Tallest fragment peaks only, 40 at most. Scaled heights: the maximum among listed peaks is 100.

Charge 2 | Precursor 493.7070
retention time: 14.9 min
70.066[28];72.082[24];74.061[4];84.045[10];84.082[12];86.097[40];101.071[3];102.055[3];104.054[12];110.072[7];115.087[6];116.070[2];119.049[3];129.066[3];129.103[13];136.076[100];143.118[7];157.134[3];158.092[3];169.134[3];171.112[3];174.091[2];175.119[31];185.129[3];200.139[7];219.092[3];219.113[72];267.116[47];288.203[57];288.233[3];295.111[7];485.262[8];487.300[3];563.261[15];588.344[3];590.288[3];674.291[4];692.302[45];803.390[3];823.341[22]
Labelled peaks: 136.076 -> imm Y, 288.203 -> y_2+, 267.116 -> a_2+, 692.302 -> y_5+, 86.097 -> imm L/I, 175.119 -> y_1+, 823.341 -> y_6+, 563.261 -> y_4+, 104.054 -> imm M, 84.045 -> imm E-H2O, 295.111 -> b_2+, 674.291 -> y_5-H2O+, 102.055 -> imm E, 158.092 -> y_1-NH3+
Top candidate: YMEC[+57.0215]DIR 99%
Modifications: carbamidomethylation on C4
Formula: C40H63N11O14S2
Calculated monoisotopic mass: 985.3997 Da
Precursor mass error: -0.3 ppm
Explained intensity: 63%
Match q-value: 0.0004
Order not shown by the fragments: C4-D5

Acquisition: Sample: Myxococcus xanthus DK 1622. Sample details: strain: DK1622 derivative. Proteolysis: trypsin. Source instrument: Q Exactive.